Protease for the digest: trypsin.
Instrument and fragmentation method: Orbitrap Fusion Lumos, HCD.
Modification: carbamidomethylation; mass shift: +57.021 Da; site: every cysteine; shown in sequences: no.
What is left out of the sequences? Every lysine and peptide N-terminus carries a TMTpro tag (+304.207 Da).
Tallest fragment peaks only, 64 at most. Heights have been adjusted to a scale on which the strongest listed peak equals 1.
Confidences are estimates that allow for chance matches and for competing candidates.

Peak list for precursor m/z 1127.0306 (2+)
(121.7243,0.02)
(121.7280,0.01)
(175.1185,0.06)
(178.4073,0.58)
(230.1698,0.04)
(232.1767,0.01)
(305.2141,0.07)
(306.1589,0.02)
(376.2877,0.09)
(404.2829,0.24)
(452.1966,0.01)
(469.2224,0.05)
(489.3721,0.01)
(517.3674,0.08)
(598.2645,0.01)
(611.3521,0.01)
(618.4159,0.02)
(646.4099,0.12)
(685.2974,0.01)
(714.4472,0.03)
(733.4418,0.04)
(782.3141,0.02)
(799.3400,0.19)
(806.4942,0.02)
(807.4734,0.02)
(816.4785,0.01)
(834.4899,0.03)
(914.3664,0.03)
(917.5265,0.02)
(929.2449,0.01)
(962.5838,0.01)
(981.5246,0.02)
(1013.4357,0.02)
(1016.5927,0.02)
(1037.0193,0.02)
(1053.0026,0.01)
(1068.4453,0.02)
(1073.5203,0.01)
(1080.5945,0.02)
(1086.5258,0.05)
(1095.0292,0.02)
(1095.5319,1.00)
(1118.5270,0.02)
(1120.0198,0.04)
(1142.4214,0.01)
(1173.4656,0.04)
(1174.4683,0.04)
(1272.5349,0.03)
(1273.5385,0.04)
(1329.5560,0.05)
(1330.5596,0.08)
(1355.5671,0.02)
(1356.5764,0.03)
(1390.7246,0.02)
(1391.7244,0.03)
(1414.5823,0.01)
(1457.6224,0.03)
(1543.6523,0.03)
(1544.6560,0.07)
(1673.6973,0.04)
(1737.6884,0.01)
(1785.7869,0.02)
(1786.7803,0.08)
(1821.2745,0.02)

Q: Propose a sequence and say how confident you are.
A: VLESTM[+15.9949]VCVDNSEYMR 0.99

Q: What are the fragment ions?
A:
| m/z | ion |
|---|---|
| 175.1185 | y1 +R |
| 306.1589 | y2 +M |
| 469.2224 | y3 +Y |
| 598.2645 | y4 +E |
| 685.2974 | y5 +S |
| 799.3400 | y6 +N |
| 914.3664 | y7 +D |
| 1013.4357 | y8 +V |
| 1173.4656 | y9 +C |
| 1272.5349 | y10 +V |
| 404.2829 | b1 +V |
| 517.3674 | b2 +L |
| 646.4099 | b3 +E |
| 733.4418 | b4 +S |
| 834.4899 | b5 +T |
| 981.5246 | b6 +M[+15.9949] |
| 1080.5945 | b7 +V |
| 452.1966 | y3-NH3 |
| 782.3141 | y6-NH3 |
| 1355.5671 | y11-CH4SO |
| 1543.6523 | y13-CH4SO |
| 1785.7869 | y15-CH4SO |
| 816.4785 | b5-H2O |
| 917.5265 | b6-CH4SO |
| 1016.5927 | b7-CH4SO |
| 1390.7246 | b10-CH4SO |
| 376.2877 | a1 |
| 489.3721 | a2 |
| 618.4159 | a3 |
| 806.4942 | a5 |
| 1095.0292 | p-CH4SO++ |
| 305.2141 | intact tag |
| 1174.4683 | y9 iso1 |
| 1273.5385 | y10 iso1 |
| 1356.5764 | y11-CH4SO iso1 |

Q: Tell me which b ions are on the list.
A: b1, b2, b3, b4, b5, b6 and b7.